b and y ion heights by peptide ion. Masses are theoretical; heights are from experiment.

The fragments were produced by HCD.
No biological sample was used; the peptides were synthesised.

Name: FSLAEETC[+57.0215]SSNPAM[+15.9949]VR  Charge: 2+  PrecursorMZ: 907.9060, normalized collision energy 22
175.119 <22> "y1"
235.108 <3> "b2"
274.187 <22> "y2"
348.192 <7> "b3"
419.229 <16> "b4"
421.223 <12> "y3"
492.260 <5> "y4"
548.271 <14> "b5"
589.313 <100> "y5"
677.314 <17> "b6"
698.795 <3> "y12^2+"
703.356 <30> "y6"
734.314 <15> "y13^2+"
778.362 <14> "b7"
790.388 <28> "y7"
790.856 <25> "y14^2+"
834.372 <4> "y15^2+"
877.420 <47> "y8"
938.392 <9> "b8"
1025.424 <6> "b9"
1037.450 <47> "y9"
1112.456 <4> "b10"
1138.498 <43> "y10"
1226.499 <20> "b11"
1267.541 <31> "y11"
1396.583 <25> "y12"
1467.620 <8> "y13"
1541.625 <6> "b14"

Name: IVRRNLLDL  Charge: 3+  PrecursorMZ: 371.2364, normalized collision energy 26
132.102 <10> "y1"
213.160 <1> "b2"
247.129 <3> "y2"
263.185 <1> "b4^2+"
320.206 <3> "b5^2+"
376.748 <13> "b6^2+"
433.290 <11> "b7^2+"
490.804 <100> "b8^2+"
499.809 <2> "y8^2+"

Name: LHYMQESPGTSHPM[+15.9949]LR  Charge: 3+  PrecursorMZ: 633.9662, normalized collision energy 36
175.119 <13> "y1"
251.150 <100> "b2"
266.649 <1> "y4^2+"
273.131 <9> "b4^2+"
288.203 <4> "y2"
335.179 <5> "y5^2+"
414.214 <39> "b3"
457.729 <2> "y8^2+"
506.256 <17> "y9^2+"
532.291 <46> "y4"
545.254 <5> "b4"
549.772 <7> "y10^2+"
614.293 <1> "y11^2+"
669.350 <11> "y5"
673.313 <5> "b5"
743.842 <4> "y13^2+"
756.382 <10> "y6"
802.355 <7> "b6"
857.430 <4> "y7"
889.387 <5> "b7"
914.451 <8> "y8"
1011.504 <27> "y9"
1098.536 <8> "y10"
1227.579 <4> "y11"

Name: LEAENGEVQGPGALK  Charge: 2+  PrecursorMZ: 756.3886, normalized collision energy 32
147.113 <22> "y1"
243.134 <100> "b2"
260.197 <17> "y2"
314.171 <34> "b3"
443.214 <8> "b4"
485.308 <34> "y5"
542.330 <93> "y6"
670.388 <41> "y7"
769.457 <48> "y8"
898.499 <15> "y9"
955.521 <47> "y10"
1069.564 <48> "y11"
1198.606 <25> "y12"
1269.643 <43> "y13"

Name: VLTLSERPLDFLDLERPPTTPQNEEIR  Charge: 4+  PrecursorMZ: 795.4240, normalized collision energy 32
175.119 <4> "y1"
213.160 <24> "b2"
288.203 <10> "y2"
314.207 <8> "b3"
417.246 <2> "y3"
427.292 <1> "b4"
443.225 <8> "y7^2+"
546.288 <1> "y4"
562.819 <1> "b10^2+"
636.353 <1> "b11^2+"
641.325 <6> "y11^2+"
660.331 <4> "y5"
719.376 <5> "y12^2+"
783.897 <5> "y13^2+"
788.390 <2> "y6"
794.076 <1> "y20^3+"
799.467 <1> "b7"
840.439 <24> "y14^2+"
840.455 <24> "b22^3+"
846.110 <4> "y21^3+"
885.442 <7> "y7"
889.124 <6> "y22^3+"
897.953 <27> "y15^2+"
918.135 <37> "y23^3+"
949.523 <2> "b16^2+"
954.495 <6> "y16^2+"
955.830 <26> "y24^3+"
964.498 <1> "b25^3+"
986.490 <1> "y8"
989.512 <100> "y25^3+"
1027.207 <11> "y26^3+"
1085.542 <2> "y18^2+"
1087.538 <1> "y9"
1124.631 <5> "b10"
1147.623 <2> "b20^2+"
1184.591 <1> "y10"
1190.611 <5> "y20^2+"
1271.699 <2> "b11"
1281.643 <6> "y11"
1499.810 <1> "b13"

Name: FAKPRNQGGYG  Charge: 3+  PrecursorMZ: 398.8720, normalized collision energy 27
219.113 <19> "b2"
239.103 <13> "y2"
357.706 <1> "b6^2+"
421.735 <4> "b7^2+"
450.246 <10> "b8^2+"
478.757 <100> "b9^2+"
488.752 <3> "y9^2+"
524.270 <4> "y10^2+"
560.288 <18> "b10^2+"
848.401 <3> "y8"
956.506 <22> "b9"

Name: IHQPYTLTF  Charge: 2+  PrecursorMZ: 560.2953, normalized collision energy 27
166.086 <66> "y1"
251.150 <21> "b2"
267.134 <100> "y2"
320.166 <3> "b5^2+"
370.690 <8> "b6^2+"
379.209 <36> "b3"
380.218 <8> "y3"
427.232 <7> "b7^2+"
477.756 <25> "b8^2+"
639.325 <11> "b5"
740.373 <27> "b6"
741.382 <11> "y6"
853.457 <70> "b7"
954.504 <20> "b8"

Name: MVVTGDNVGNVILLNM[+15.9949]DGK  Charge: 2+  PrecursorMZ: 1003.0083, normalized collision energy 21
147.113 <2> "y1"
204.134 <11> "y2"
231.116 <29> "b2"
319.161 <10> "y3"
330.185 <19> "b3"
431.232 <19> "b4"
466.197 <18> "y4"
488.254 <4> "b5"
580.240 <100> "y5"
603.281 <11> "b6"
693.324 <57> "y6"
717.324 <15> "b7"
787.896 <2> "y15^2+"
806.408 <94> "y7"
816.392 <54> "b8"
838.420 <57> "y16^2+"
873.413 <6> "b9"
887.954 <43> "y17^2+"
919.492 <53> "y8"
937.488 <3> "y18^2+"
987.456 <10> "b10"
1018.560 <15> "y9"
1086.525 <33> "b11"
1132.603 <12> "y10"
1189.625 <86> "y11"
1199.609 <34> "b12"
1288.693 <13> "y12"
1312.693 <18> "b13"
1402.736 <13> "y13"
1425.777 <19> "b14"
1517.763 <8> "y14"
1539.820 <2> "b15"
1574.784 <21> "y15"
1675.832 <13> "y16"
1686.855 <3> "b16"
1774.900 <3> "y17"
1801.882 <3> "b17"

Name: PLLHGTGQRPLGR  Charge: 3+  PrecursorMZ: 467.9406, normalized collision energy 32
175.119 <11> "y1"
211.144 <31> "b2"
232.140 <1> "y2"
310.182 <2> "b6^2+"
324.228 <5> "b3"
392.233 <5> "y7^2+"
442.277 <11> "y4"
442.757 <5> "y8^2+"
471.267 <62> "y9^2+"
539.797 <100> "y10^2+"
596.339 <89> "y11^2+"
652.881 <31> "y12^2+"
941.528 <2> "y9"